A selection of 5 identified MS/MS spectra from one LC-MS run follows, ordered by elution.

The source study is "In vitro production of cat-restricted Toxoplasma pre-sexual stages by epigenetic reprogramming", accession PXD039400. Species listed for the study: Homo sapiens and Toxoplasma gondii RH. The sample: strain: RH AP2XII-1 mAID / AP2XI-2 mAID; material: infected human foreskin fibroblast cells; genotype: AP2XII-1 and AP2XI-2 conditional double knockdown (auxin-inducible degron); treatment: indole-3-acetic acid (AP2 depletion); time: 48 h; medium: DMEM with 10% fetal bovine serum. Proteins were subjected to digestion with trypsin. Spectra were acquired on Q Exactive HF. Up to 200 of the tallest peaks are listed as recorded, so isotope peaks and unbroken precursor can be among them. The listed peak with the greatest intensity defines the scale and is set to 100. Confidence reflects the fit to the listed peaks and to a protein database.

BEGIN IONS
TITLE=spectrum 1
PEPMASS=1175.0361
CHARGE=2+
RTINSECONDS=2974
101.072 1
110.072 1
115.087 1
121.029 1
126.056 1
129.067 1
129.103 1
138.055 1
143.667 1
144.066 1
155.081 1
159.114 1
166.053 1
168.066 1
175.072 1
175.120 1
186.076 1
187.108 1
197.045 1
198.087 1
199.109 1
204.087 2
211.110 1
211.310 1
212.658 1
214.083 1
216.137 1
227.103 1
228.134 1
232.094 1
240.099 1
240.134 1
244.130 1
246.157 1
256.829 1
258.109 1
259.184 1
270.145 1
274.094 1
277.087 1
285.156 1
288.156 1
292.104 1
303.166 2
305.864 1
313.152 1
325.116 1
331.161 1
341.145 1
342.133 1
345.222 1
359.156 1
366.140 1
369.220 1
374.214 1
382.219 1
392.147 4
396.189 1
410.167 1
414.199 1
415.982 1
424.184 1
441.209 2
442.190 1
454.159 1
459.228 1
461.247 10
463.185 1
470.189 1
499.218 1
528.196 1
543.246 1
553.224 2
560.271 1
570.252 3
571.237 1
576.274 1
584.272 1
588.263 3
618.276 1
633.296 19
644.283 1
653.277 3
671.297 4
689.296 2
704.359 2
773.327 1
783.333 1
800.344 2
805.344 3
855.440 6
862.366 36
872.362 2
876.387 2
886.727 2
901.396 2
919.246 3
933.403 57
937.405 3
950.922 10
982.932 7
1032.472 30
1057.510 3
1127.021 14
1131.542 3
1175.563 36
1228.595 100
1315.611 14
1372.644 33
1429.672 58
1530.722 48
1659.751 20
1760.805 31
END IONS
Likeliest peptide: SSGVQETETGGSPVVAGGDGDSQAR via the M+1 peak, probability 99%
Formula: C92H150N30O42
Matched intensity: 77%
Bond coverage: 20 of 24
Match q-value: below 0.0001
Precursor neutral mass: 2348.058 Da (M+1 peak)
Peak assignments:
101.072 imm Q
129.067 int. AG
175.072 b2
175.120 y1
214.083 b3-H2O
228.134 int. VQ
232.094 b3
240.099 int. QE-H2O
244.130 int. SGV
246.157 y2
258.109 int. QE
285.156 int. GVQ
303.166 a4
313.152 b4-H2O
331.161 b4
341.145 int. QET-H2O
359.156 int. QET
374.214 y3
414.199 int. GVQE
441.209 b5-H2O
442.190 b5-NH3
461.247 y4
560.271 a6
570.252 b6-H2O
571.237 b6-NH3
576.274 y5
588.263 b6
633.296 y6
671.297 b7-H2O
800.344 b8-H2O
805.344 y8
862.366 y9
901.396 b9-H2O
933.403 y10
1032.472 y11
1131.542 y12
1228.595 y13
1372.644 y15
1429.672 y16
1530.722 y17
1659.751 y18
1760.805 y19

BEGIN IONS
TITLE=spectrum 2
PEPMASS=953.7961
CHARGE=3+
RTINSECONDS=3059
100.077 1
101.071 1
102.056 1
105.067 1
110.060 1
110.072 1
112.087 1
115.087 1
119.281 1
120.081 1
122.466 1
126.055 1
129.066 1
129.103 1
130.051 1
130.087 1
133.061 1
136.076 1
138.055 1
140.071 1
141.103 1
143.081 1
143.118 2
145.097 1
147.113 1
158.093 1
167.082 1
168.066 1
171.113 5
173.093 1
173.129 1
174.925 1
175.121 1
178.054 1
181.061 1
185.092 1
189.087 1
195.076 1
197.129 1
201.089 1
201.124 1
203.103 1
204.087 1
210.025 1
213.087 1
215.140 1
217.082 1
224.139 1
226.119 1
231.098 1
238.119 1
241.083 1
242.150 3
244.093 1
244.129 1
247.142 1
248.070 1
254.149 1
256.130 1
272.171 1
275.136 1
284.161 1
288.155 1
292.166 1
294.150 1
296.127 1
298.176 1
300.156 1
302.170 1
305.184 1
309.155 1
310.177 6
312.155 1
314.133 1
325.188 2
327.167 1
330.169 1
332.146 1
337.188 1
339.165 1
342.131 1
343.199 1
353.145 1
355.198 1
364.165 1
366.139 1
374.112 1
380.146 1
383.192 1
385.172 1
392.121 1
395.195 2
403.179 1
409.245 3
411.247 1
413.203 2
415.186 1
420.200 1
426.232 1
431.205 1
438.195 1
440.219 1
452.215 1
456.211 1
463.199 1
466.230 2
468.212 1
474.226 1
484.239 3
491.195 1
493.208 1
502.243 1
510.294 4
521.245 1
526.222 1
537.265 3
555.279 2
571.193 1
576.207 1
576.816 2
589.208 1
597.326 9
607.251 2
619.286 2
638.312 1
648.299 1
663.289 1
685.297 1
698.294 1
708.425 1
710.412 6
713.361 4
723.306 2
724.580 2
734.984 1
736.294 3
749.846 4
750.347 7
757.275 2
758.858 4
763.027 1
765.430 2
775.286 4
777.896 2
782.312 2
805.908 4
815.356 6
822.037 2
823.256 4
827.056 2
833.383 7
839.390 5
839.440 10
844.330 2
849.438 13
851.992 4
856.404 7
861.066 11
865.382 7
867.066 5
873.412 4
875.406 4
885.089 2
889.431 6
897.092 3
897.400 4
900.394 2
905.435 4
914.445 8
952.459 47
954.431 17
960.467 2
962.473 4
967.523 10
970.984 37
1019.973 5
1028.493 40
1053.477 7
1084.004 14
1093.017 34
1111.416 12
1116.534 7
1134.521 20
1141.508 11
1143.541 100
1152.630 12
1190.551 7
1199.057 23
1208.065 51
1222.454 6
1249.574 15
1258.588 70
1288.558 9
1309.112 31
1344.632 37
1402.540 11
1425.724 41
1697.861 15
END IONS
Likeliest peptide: VAATTETEDNESGKGSEGKQELSTVYK via the M+1 peak, probability 99%
Formula: C118H192N32O50
Matched intensity: 62%
Bond coverage: 17 of 26
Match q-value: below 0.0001
Precursor neutral mass: 2858.366 Da (M+1 peak)
Peak assignments:
101.071 imm Q
102.056 imm E
115.087 int. AA-CO
129.103 y1-H2O
130.087 y1-NH3
136.076 imm Y
143.081 int. AA
143.118 a2
145.097 int. AT-CO
147.113 y1
171.113 b2
173.093 int. AT
173.129 int. LS-CO
185.092 int. TT-H2O
189.087 int. ST
201.124 int. LS
203.103 int. TT
213.087 int. TE-H2O
217.082 int. ES
224.139 b3-H2O
226.119 int. AAT-H2O
231.098 int. TE
242.150 b3
244.093 int. NE
244.129 int. AAT
284.161 int. LST-H2O
288.155 int. STV
292.166 y2-H2O
302.170 int. LST
310.177 y2
312.155 int. ELS-H2O
314.133 int. TTE-H2O
325.188 b4-H2O
330.169 int. ELS
332.146 int. TTE
343.199 b4
409.245 y3
426.232 b5-H2O
510.294 y4
555.279 b6-H2O
576.816 y10 2+
597.326 y5
710.412 y6
713.361 y13 2+
849.438 y16 2+
900.394 b9-H2O
962.473 y18-NH3 2+
970.984 y18 2+
1028.493 y19 2+
1084.004 y20-H2O 2+
1093.017 y20 2+
1143.541 y21 2+
1152.630 y10
1199.057 y22-H2O 2+
1208.065 y22 2+
1249.574 y23-H2O 2+
1258.588 y23 2+
1309.112 y24 2+
1344.632 y25 2+
1425.724 y13
1697.861 y16

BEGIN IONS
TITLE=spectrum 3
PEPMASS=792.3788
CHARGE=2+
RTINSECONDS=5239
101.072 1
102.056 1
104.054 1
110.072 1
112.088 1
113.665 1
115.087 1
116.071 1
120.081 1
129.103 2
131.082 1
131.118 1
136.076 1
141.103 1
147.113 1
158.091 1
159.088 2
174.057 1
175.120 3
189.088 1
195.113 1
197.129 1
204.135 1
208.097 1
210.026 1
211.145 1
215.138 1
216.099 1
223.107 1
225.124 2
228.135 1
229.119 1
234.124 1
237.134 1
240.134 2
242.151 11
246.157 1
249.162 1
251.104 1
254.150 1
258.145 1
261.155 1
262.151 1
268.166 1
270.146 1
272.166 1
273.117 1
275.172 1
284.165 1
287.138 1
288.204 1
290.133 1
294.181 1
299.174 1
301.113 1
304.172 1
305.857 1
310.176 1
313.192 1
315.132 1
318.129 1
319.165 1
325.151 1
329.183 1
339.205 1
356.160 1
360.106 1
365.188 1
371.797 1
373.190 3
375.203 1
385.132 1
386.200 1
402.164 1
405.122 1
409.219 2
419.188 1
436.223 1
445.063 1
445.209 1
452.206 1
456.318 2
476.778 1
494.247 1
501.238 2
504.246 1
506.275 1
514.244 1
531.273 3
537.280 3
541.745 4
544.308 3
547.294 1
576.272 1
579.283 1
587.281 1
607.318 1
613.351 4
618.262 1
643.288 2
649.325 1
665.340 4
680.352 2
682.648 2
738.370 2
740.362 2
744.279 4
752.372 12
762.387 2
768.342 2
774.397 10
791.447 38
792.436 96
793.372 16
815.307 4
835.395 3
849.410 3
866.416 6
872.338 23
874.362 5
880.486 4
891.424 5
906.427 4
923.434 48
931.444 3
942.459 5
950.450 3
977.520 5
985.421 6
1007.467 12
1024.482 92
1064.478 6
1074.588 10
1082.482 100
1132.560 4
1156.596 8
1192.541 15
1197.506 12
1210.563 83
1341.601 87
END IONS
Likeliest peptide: LQMWTGNSQQFSR via the M+1 peak, probability 99%
Formula: C68H103N21O21S
Matched intensity: 46%
Bond coverage: 11 of 12
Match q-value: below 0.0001
Precursor neutral mass: 1582.743 Da (M+1 peak)
Peak assignments:
101.072 imm Q
104.054 imm M
112.088 imm R-NH3
120.081 imm F
158.091 y1-NH3
175.120 y1
216.099 int. SQ
225.124 b2-NH3
242.151 b2
262.151 y2
290.133 int. MW-CO
318.129 int. MW
356.160 b3-NH3
373.190 b3
409.219 y3
537.280 y4
643.288 b5-NH3
665.340 y5
752.372 y6
866.416 y7
923.434 y8
1007.467 y9-NH3
1024.482 y9
1192.541 y10-H2O
1210.563 y10
1341.601 y11

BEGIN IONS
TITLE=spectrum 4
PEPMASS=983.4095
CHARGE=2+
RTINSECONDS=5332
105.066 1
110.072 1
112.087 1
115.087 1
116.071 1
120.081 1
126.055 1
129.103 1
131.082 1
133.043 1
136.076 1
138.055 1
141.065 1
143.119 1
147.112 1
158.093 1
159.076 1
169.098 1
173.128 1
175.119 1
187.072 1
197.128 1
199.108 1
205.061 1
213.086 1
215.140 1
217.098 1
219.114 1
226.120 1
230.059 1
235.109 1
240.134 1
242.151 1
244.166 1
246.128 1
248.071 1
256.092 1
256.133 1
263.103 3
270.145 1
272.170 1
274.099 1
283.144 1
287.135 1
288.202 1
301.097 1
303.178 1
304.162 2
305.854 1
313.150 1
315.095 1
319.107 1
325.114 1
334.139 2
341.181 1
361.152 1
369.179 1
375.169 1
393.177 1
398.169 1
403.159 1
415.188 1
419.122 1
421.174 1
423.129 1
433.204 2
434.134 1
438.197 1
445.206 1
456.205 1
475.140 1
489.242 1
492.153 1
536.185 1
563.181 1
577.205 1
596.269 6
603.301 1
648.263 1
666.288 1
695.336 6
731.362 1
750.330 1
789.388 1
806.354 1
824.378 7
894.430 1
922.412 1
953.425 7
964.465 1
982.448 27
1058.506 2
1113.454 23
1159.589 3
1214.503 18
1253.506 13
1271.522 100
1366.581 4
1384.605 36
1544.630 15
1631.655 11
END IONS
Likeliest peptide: FDASC(cam)LGTC(cam)EEVYEER via the M+1 peak, probability 99%
Formula: C81H121N21O32S2
Matched intensity: 82%
Bond coverage: 14 of 15
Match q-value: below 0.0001
Precursor neutral mass: 1964.804 Da (M+1 peak)
Peak assignments:
112.087 imm R-NH3
120.081 imm F
131.082 int. AS-CO
133.043 imm C(cam)
136.076 imm Y
141.065 int. AS-H2O
158.093 y1-NH3
159.076 int. AS
175.119 y1
187.072 int. DA
230.059 int. SC(cam)-H2O
235.109 a2
248.071 int. SC(cam)
263.103 b2
287.135 y2-NH3
301.097 int. ASC(cam)-H2O
304.162 y2
319.107 int. ASC(cam)
334.139 b3
361.152 int. SC(cam)L
393.177 a4
403.159 b4-H2O
419.122 int. C(cam)EE
421.174 b4
433.204 y3
434.134 int. DASC(cam)
596.269 y4
695.336 y5
824.378 y6
953.425 y7
1113.454 y8
1214.503 y9
1253.506 y10-H2O
1271.522 y10
1384.605 y11
1544.630 y12
1631.655 y13

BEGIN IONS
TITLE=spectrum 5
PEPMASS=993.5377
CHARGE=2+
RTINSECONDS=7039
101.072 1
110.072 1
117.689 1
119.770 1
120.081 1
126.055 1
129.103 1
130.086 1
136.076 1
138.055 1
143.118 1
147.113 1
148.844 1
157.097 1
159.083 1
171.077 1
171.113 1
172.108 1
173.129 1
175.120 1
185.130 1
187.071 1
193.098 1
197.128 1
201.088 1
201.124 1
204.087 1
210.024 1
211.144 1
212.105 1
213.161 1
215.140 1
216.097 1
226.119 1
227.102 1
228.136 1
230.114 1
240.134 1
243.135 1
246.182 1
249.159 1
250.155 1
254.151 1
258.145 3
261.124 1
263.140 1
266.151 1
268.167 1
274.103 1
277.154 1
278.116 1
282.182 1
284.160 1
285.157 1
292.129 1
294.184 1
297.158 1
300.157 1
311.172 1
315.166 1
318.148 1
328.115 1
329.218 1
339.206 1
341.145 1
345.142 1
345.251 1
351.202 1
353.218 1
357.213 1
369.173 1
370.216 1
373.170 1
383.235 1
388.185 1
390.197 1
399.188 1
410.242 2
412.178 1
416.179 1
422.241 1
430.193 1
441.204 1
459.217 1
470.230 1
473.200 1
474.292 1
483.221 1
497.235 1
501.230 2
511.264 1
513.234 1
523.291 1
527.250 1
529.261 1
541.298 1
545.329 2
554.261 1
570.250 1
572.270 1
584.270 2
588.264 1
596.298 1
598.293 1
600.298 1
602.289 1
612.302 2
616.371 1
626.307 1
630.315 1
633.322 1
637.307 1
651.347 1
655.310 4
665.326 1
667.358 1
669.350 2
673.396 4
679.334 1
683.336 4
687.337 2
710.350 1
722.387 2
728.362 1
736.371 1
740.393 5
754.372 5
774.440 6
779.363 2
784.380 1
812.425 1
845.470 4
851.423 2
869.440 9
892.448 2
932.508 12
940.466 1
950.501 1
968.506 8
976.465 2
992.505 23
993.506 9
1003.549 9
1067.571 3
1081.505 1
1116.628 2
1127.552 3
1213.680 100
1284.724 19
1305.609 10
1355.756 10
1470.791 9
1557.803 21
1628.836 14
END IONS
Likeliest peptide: TVGVASDAAPLASATGAAEVVK via the M+1 peak, probability 99%
Formula: C85H145N23O31
Matched intensity: 67%
Bond coverage: 20 of 21
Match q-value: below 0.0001
Precursor neutral mass: 1985.061 Da (M+1 peak)
Peak assignments:
129.103 y1-H2O
130.086 y1-NH3
143.118 int. VA-CO
147.113 y1
157.097 int. VG
171.113 int. VA
173.129 a2
185.130 int. LA
187.071 int. DA
201.088 int. AE
201.124 b2
211.144 int. PL
212.105 int. ASA-H2O
228.136 int. GVA
230.114 int. ASA
240.134 b3-H2O
246.182 y2
258.145 b3
274.103 int. ASD
282.182 int. APL
300.157 int. AEV
315.166 int. GVAS
329.218 a4
339.206 b4-H2O
345.142 int. ASDA
345.251 y3
353.218 int. AAPL
357.213 b4
373.170 int. VASD
410.242 b5-H2O
474.292 y4
541.298 int. PLASAT
545.329 y5
612.302 b7-H2O
616.371 y6
630.315 b7
673.396 y7
683.336 b8-H2O
754.372 b9-H2O
774.440 y8
845.470 y9
851.423 b10-H2O
869.440 b10
932.508 y10
1003.549 y11
1116.628 y12
1213.680 y13
1284.724 y14
1355.756 y15
1470.791 y16
1557.803 y17
1628.836 y18